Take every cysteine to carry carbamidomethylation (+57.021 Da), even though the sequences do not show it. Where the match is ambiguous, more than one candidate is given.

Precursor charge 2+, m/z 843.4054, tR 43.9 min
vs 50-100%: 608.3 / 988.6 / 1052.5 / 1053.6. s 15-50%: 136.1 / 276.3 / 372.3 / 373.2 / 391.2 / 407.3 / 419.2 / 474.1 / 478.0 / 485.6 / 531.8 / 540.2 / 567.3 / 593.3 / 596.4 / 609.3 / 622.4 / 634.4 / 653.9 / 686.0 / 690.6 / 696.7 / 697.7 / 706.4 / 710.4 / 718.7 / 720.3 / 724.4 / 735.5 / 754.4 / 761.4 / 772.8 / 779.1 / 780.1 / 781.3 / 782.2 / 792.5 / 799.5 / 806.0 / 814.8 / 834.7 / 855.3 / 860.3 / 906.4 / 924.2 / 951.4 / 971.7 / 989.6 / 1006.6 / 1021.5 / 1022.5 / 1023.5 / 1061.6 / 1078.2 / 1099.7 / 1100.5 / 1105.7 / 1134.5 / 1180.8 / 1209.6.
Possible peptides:
- VGMSMQPYGIQSM(ox)LK 0.98
Mods: oxidation on M13 | Precursor mass error: -1.4 ppm | Explained intensity: 23% | Bond coverage: 6 of 14 | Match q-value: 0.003 | Protein: T-complex protein 1 subunit theta (CCT8, Q94K05) | Residues: 2-16 | Species: Arabidopsis thaliana | Observed mass: 1684.796 Da | Stretches of unproven order: V1-M5, P7-Y8, Q11-S12, M13-K15
Marked peaks: [(136.1, "immonium Y"), (407.3, "y3"), (622.4, "y5"), (634.4, "b6"), (735.5, "y6"), (792.5, "y7"), (834.7, "p-H2O++"), (951.4, "b9"), (1052.5, "y9"), (1053.6, "y9 isotope"), (1180.8, "y10")]

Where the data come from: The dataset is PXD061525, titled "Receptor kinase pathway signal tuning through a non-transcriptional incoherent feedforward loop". Sample origin: Arabidopsis thaliana. The sample: treatment: CLE45 peptide; material: roots; dose: 20 nM; time: 3 h treatment; extract: anti-GFP immunoprecipitate, gel lane 15-250 kDa. Protein digestion was performed with trypsin. Which instrument? Orbitrap Fusion. MS2 resolution: low (0.5 m/z tolerance).